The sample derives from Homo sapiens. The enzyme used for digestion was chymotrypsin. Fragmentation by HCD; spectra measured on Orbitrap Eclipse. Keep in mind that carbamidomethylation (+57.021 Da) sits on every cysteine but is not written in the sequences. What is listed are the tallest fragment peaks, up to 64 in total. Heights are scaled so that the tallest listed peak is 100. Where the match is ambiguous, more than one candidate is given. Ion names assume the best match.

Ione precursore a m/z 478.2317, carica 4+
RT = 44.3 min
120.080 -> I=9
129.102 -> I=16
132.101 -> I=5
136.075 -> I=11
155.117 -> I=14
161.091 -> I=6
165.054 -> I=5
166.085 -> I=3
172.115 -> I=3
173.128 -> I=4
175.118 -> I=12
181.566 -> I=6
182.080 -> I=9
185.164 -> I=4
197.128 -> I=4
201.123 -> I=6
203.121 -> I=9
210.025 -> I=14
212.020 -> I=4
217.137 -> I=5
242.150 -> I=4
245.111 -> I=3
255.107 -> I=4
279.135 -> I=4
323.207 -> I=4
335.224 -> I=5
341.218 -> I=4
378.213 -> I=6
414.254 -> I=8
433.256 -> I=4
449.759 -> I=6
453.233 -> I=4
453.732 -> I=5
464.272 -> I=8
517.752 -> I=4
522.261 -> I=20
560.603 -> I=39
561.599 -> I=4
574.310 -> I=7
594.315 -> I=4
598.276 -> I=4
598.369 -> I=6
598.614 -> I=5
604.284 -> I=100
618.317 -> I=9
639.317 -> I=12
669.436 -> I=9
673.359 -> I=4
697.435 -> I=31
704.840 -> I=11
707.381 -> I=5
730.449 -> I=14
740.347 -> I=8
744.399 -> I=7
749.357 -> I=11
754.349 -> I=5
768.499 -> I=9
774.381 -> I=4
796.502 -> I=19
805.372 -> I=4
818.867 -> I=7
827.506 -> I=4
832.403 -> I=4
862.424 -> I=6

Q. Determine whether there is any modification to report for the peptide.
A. No modification to report.

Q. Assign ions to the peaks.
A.
mz,ion
604.284,y16^3
560.603,y15^3
522.261,y14^3
639.317,y12^2
175.118,y1
749.357,y7
704.840,y13^2
203.121,a2
618.317,y6
453.732,y8^2+i
453.233,y8^2
517.752,y9^2
774.381,y14-NH3^2

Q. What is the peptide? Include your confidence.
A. VMDRMGSVERMGSGIER
Probability correct: 99%
Other possibilities: none in contention

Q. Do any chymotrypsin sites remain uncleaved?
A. Count: 0.

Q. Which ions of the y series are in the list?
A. y1, y6, y7, y8, y9, y12, y13, y14, y15 and y16.